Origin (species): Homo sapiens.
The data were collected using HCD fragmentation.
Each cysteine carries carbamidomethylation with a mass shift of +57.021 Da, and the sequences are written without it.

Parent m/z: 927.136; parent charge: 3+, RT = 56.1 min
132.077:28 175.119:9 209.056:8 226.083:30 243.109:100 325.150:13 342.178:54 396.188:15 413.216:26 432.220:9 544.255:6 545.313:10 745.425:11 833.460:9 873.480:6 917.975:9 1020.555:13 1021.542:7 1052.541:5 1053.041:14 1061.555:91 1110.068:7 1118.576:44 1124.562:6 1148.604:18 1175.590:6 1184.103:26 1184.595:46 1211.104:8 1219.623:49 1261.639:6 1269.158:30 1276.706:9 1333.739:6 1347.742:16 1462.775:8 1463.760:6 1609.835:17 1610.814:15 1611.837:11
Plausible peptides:
1. NQVAMNPTNTVFDAKR(+0.98)LIGRRFDD (60%)
2. NQVAMNPTN(+0.98)TVFDAKRLIGRRFDD (10%)
3. NQVAMNPTNTVFDAKRLIGRR(+0.98)FDD (10%)
4. NQVAMNPTNTVFDAKRLIGR(+0.98)RFDD (5%)
Observed mass: 2778.386 Da
Peak identities, taking the likeliest candidate:
  1148.604 y9
  1276.706 y10
  1347.742 y11
  1462.775 y12
  1609.835 y13
  1061.555 y18++
  1118.576 y19++
  1184.103 y20++
  1219.623 y21++
  1269.158 y22++
  243.109 b2
  342.178 b3
  413.216 b4
  544.255 b5
  1052.541 y18-H2O++
  1053.041 y18-NH3++
  1110.068 y19-NH3++
  1175.590 y20-NH3++
  1211.104 y21-NH3++
  226.083 b2-NH3
  325.150 b3-NH3
  396.188 b4-NH3
  1184.595 y20++ isotope